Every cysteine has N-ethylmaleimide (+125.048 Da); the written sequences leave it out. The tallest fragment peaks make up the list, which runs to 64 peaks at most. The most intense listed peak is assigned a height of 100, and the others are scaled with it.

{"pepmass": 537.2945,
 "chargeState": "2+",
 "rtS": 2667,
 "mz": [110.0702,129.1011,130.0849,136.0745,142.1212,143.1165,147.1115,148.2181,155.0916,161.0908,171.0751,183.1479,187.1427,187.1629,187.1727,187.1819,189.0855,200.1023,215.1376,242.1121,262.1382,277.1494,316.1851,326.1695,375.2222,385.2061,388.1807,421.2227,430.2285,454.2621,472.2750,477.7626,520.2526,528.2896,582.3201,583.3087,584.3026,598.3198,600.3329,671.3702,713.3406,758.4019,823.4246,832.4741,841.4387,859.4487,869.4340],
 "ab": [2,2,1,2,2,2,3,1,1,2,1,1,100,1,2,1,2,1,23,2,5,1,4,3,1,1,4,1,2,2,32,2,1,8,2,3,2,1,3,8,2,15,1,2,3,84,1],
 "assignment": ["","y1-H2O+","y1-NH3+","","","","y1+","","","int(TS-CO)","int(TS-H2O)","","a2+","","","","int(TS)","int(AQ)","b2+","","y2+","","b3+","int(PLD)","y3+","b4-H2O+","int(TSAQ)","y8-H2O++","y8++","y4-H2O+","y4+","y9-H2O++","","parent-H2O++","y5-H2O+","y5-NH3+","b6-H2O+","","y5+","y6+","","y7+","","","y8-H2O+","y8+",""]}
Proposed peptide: TITSAQPLDK
Chance of being right: 99%
Lower-ranked matches: -
Error: -1.9 ppm
Share of listed intensity explained: 92%
Cleavages seen: 8 of 9
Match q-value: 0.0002
Termini: one end was not made by the enzyme
Residues the ladder does not order: T1-I2

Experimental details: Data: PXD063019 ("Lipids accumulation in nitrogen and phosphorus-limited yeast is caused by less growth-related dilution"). Species listed for the study: Yarrowia lipolytica and Rhodotorula toruloides. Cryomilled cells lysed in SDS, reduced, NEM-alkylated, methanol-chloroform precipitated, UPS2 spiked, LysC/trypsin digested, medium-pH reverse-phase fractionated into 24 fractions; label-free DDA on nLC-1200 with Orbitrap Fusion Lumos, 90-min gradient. The sample: strain: IFO0880; material: cells; method: label-free data-dependent acquisition, Orbitrap Fusion Lumos. Protein digestion was performed with trypsin. Tandem mass spectra were obtained by HCD.